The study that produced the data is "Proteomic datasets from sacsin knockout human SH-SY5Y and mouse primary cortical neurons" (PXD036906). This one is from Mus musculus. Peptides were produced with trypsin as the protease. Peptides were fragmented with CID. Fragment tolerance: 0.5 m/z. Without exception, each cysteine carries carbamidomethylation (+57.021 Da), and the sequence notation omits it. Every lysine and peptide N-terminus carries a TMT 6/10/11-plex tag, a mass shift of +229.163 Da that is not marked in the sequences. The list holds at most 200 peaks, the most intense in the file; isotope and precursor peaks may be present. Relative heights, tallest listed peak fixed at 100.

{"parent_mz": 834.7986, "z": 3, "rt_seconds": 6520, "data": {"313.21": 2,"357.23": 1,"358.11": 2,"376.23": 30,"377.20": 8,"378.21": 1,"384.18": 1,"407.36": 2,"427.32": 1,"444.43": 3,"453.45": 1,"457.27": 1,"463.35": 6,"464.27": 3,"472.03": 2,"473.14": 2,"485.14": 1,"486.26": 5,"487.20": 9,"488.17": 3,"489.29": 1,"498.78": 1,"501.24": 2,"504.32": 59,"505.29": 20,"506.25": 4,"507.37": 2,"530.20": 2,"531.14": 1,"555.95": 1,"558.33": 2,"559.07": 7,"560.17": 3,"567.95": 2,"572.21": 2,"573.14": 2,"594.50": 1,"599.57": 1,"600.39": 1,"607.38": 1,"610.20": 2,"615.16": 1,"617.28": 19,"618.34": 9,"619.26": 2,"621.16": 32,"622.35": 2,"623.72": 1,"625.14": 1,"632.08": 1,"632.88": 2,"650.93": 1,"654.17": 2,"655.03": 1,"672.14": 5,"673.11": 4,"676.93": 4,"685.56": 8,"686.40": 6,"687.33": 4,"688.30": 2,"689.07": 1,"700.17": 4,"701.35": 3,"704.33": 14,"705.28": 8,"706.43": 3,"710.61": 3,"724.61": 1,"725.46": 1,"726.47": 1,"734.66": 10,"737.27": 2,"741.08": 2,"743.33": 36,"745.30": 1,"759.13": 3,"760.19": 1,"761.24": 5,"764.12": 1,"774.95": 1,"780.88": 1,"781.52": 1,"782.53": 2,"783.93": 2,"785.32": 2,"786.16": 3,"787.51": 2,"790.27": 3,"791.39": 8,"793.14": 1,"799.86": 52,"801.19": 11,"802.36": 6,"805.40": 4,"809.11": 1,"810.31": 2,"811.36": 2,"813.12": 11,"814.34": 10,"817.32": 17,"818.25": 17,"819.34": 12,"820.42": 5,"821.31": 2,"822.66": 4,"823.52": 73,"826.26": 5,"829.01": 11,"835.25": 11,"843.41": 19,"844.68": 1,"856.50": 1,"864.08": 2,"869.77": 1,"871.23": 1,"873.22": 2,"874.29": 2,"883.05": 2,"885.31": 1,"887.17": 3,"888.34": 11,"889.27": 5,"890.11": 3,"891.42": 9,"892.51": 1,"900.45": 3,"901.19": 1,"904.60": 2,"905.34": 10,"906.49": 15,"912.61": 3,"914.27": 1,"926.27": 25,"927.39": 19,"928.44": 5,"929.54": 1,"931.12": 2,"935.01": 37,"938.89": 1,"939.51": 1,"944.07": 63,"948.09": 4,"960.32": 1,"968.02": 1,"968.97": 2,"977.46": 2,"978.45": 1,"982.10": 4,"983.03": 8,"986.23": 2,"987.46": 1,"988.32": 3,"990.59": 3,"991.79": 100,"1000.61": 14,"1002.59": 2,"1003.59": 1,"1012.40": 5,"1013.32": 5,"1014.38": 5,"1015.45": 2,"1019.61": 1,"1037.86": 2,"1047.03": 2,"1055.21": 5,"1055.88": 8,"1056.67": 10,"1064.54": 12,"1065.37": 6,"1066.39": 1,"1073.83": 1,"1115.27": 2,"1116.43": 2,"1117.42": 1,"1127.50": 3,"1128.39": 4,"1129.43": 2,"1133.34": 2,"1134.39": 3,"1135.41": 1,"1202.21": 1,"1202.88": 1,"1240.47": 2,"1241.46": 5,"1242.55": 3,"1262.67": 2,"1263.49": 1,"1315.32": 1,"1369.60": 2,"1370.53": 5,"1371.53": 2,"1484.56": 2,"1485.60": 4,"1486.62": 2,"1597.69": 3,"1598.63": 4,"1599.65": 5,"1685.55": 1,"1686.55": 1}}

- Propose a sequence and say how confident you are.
  NLDQLLSNLEDLSNSIQK
Match probability: 99%

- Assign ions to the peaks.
  y1 (376.23) | y1 13C (377.20) | y2-NH3 (487.20) | y2-NH3 13C (488.17) | y2 (504.32) | y2 13C (505.29) | y3 (617.28) | y3 13C (618.34) | b9++ (621.16) | b4 (700.17) | y4 (704.33) | y4 13C (705.28) | b11++ (743.33) | b12++ (799.86) | b5 (813.12) | y5 (818.25) | p-H2O+++ (829.01) | b13++ (843.41) | y6-NH3 (888.34) | y6-NH3 13C (889.27) | b14-H2O++ or b14-NH3++ (891.42) | y6 (905.34) | b6 (926.27) | b7 (1013.32) | b17++ (1064.54) | b8 (1127.50) | b9 (1240.47) | b12 (1597.69) | b12 13C (1598.63)